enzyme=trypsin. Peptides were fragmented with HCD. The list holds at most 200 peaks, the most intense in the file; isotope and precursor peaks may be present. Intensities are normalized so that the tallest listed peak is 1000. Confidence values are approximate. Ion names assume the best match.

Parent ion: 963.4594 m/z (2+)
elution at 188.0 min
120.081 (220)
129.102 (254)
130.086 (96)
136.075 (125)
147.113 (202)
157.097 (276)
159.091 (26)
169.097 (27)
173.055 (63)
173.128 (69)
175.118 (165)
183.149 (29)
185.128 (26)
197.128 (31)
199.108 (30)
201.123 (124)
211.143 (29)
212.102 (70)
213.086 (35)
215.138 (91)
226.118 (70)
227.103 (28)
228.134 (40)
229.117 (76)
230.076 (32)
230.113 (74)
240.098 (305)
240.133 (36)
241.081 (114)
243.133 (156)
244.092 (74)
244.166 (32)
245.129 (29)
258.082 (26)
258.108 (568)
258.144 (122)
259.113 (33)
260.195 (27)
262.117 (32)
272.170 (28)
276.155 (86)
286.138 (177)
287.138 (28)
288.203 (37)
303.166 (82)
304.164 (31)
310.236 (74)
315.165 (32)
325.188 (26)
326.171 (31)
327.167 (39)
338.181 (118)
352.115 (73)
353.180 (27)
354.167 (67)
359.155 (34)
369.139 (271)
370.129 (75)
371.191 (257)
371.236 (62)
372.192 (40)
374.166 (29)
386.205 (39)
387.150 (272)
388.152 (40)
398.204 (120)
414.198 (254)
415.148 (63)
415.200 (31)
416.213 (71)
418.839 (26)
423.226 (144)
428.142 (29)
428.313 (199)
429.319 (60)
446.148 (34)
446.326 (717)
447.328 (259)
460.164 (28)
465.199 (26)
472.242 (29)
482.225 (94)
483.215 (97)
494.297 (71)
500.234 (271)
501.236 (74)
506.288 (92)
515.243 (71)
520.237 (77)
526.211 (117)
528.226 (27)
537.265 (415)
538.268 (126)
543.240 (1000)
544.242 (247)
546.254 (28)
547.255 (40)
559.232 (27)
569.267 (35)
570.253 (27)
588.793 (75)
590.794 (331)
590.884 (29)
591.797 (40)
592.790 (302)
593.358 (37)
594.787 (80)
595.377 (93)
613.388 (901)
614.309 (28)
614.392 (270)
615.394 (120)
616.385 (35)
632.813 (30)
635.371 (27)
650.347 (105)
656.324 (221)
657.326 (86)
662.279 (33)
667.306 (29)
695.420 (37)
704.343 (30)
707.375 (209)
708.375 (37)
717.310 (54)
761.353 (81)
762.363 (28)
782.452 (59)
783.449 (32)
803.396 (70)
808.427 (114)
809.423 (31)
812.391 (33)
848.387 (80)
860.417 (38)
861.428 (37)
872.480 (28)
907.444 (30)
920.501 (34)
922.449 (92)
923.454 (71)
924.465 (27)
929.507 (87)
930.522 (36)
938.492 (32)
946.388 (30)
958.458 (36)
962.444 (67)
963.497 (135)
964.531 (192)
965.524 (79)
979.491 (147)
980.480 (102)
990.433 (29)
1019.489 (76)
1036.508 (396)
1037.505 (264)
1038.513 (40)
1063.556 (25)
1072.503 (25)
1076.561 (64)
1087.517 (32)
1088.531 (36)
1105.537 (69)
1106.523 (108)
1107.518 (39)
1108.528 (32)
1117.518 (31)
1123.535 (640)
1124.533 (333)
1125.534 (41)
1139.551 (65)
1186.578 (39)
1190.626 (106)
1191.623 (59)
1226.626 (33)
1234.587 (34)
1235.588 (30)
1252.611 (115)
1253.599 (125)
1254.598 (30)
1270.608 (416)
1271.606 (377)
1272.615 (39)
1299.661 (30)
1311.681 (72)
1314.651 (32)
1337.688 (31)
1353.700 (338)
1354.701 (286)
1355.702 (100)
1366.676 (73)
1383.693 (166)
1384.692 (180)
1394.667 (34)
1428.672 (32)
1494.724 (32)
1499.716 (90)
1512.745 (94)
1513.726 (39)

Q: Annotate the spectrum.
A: y1 (147.113); y2 (276.155); y3 (423.226); y4 (537.265); y5 (650.347); y6 (707.375); y7 (808.427); y8 (922.449); y9 (979.491); y10 (1036.508); y11 (1123.535); y12 (1270.608); y13 (1383.693); y14 (1512.745); b1 (157.097); b2 (286.138); b3 (414.198); b4 (543.240); b5 (656.324); b6 (803.396); y1-NH3 (130.086); y4-NH3 (520.237); y10-NH3 (1019.489); y11-H2O (1105.537); y11-NH3 (1106.523); y12-H2O (1252.611); y12-NH3 (1253.599); y13-NH3 (1366.676); y14-H2O (1494.724); y15-NH3++ (812.391); b4-NH3 (526.211); a1 (129.102); a2 (258.144); a3 (386.205); a4 (515.243); int(EL-CO) (215.138); int(IN) (228.134); int(EQ-CO) (230.113); int(EQ-H2O) (240.098); int(EL) (243.133); int(EQ) (258.108); int(NF) (262.117); int(QEL-H2O) (353.180); int(EQE-H2O) (369.139); int(QEL) (371.191); int(EQE) (387.150); int(EQEL) (500.234); imm. F (120.081); int(EQ) isotope (259.113); int(QEL) isotope (372.192); int(EQE) isotope (388.152); b3 isotope (415.200); int(EQEL) isotope (501.236); y4 isotope (538.268); b4 isotope (544.242); b5 isotope (657.326); y6 isotope (708.375); y8 isotope (923.454); y8 2nd isotope (924.465); y10 isotope (1037.505); y10 2nd isotope (1038.513); y11-NH3 isotope (1107.518); y11-NH3 2nd isotope (1108.528); y11 isotope (1124.533); y11 2nd isotope (1125.534); y12-NH3 isotope (1254.598); y12 isotope (1271.606); y12 2nd isotope (1272.615); y13 isotope (1384.692)

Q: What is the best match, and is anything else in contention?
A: {"[Carbamyl]-LEQELFSGGNTGINFEK": "99%"}

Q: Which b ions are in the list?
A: b1, b2, b3, b4, b5 and b6.

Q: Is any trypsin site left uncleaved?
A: Count: 0.

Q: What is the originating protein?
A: ATP-dependent RNA helicase DDX3X (DDX3X, O00571), residues 146 to 162 (not unique: other genes encoding it, 1).

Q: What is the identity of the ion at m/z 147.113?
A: The ion observed at m/z 147.113 is y1. It represents the last residue (K), charge 1+.